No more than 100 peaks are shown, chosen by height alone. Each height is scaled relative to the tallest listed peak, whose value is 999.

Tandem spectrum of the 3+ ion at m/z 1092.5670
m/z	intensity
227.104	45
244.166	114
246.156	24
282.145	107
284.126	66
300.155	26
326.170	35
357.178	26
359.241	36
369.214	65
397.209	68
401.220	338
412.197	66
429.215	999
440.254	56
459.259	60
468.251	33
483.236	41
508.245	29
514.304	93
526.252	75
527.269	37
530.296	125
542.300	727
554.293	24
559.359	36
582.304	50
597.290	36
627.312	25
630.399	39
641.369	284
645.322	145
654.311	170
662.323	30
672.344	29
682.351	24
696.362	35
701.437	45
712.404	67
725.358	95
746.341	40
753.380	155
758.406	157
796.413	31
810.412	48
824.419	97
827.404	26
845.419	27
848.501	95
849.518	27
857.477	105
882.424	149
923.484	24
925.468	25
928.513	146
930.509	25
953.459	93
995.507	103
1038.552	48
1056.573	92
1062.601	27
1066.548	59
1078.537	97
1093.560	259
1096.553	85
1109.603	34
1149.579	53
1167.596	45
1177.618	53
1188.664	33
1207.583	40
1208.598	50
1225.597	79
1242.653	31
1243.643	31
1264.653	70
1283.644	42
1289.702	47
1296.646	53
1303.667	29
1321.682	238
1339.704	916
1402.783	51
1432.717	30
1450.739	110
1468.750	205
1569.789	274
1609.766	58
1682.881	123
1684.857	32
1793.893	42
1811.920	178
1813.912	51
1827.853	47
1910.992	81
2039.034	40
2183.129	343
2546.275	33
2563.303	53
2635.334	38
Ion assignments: 227.104 -> internal-PE | 244.166 -> y2 | 282.145 -> b3 | 284.126 -> internal-PEG | 300.155 -> internal-EGI | 357.178 -> internal-EQV | 397.209 -> internal-VAPE | 401.220 -> a4 | 412.197 -> internal-PWQ | 429.215 -> b4 | 459.259 -> y5 | 483.236 -> internal-PWQA | 514.304 -> a5 | 526.252 -> internal-PEGIE | 530.296 -> y6 | 542.300 -> b5 | 582.304 -> internal-PWQAV | 627.312 -> y7-H2O | 641.369 -> b6 | 645.322 -> y7 | 654.311 -> internal-PEGIEQ | 712.404 -> b7 | 758.406 -> y8 | 857.477 -> y9 | 928.513 -> y10 | 1038.552 -> y11-H2O | 1056.573 -> y11 | 1242.653 -> y12 | 1321.682 -> y13-H2O | 1339.704 -> y13 | 1450.739 -> y14-H2O | 1468.750 -> y14 | 1569.789 -> y15 | 1682.881 -> y16 | 1811.920 -> y17 | 1910.992 -> y18 | 2039.034 -> y19 | 2546.275 -> y24-H2O | 2635.334 -> y25
Candidate peptides:
#1 [Gln->pyro-Glu]-QVAFLVAPEGIEQVELTEPWQAVIDAGGTPK (99%)
Modifications: cyclisation to pyroglutamate on the N-terminus; Precursor mass error: +0.9 ppm; Intensity explained: 65%; From protein: Cysteine protease YraA (yraA1, A0ABY3YVX8); Residues: 2-32; Organism: Streptomyces rimosus; Precursor neutral mass: 3274.679 Da; Stretches of unproven order: Q1-A3, P8-E12, G27-T29, P30-K31

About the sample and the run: The analysed material came from Streptomyces rimosus subsp. rimosus. Digested with trypsin. Spectra were acquired on Q Exactive HF. Where isotope peaks gave a fragment's charge, it was converted to its singly charged m/z.